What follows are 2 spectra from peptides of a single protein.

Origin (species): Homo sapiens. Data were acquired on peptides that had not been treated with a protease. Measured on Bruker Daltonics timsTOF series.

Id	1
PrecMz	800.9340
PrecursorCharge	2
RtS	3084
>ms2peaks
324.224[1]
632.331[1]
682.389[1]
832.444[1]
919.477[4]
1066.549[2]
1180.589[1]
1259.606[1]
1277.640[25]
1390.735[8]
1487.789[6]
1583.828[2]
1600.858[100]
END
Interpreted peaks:
632.331	y5
832.444	y7 +SL
919.477	y8 +S
1066.549	y9 +F
1180.589	y10 +N
1277.640	y11 +P
1390.735	y12 +L
1487.789	y13 +P
324.224	b3 +LPL
682.389	b6 +PNF
1600.858	precursor
Likeliest peptide: LPLPNFSSLNLRET
Confidence: 0.99
Lower-ranked matches: none close

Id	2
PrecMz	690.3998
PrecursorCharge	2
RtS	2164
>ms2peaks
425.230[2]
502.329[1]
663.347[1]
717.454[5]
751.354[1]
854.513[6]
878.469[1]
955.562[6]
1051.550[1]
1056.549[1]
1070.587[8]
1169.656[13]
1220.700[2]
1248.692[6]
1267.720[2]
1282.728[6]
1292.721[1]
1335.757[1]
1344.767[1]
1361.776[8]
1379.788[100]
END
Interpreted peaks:
502.329	y4
717.454	y6 +SK
854.513	y7 +H
955.562	y8 +T
1070.587	y9 +D
1169.656	y10 +V
1282.728	y11 +L
425.230	b4
663.347	b6 +TH
878.469	b8 +SK
1248.692	b11 +RTL
1220.700	a11
1379.788	precursor
Likeliest peptide: PLVDTHSKRTLL
Confidence: 0.99
Lower-ranked matches: none close

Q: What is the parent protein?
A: Vimentin (VIM, P08670).

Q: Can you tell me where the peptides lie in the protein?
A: LPLPNFSSLNLRET (413-426), PLVDTHSKRTLL (432-443).

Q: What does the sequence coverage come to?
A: In residues: 26 of 466, or 6%.